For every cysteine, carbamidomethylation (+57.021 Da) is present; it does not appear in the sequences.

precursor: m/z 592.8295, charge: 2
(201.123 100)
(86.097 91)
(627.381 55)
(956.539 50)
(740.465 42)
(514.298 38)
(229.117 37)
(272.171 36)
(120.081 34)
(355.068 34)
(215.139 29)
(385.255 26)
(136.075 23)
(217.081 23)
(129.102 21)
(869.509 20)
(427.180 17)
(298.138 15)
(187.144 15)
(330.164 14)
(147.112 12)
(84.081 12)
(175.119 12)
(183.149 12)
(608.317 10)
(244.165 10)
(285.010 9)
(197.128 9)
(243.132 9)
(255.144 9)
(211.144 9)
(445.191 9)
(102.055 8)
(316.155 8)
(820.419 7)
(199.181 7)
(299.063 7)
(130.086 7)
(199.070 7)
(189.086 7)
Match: DLSELLEIPR
Confidence: 0.99
PTMs: none; Calculated mass: 1183.6449 Da; Mass error: -0.3 ppm; Explained intensity: 75%; Backbone bonds with an ion: 8 of 9; Protein match: Testin (100120273, A0A7M7HA25); Stretches of unproven order: D1-L2
Annotation:
201.123 → a2
86.097 → Imm-L/I
627.381 → y5
956.539 → y8
740.465 → y6
514.298 → y4
229.117 → b2
272.171 → y2
215.139 → internal EL-CO
385.255 → y3
217.081 → internal SE
869.509 → y7
427.180 → b4-H2O
298.138 → b3-H2O
330.164 → internal LSE
175.119 → y1
183.149 → internal IP-CO
243.132 → internal EL
255.144 → y2-NH3
211.144 → internal IP
445.191 → b4
102.055 → Imm-E
199.070 → internal SE-H2O
189.086 → internal SE-CO

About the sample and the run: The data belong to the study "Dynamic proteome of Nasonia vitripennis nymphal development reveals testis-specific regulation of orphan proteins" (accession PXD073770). Origin (species): Nasonia vitripennis. Proteins were cut into peptides with trypsin. The instrument in this experiment was Q Exactive HF.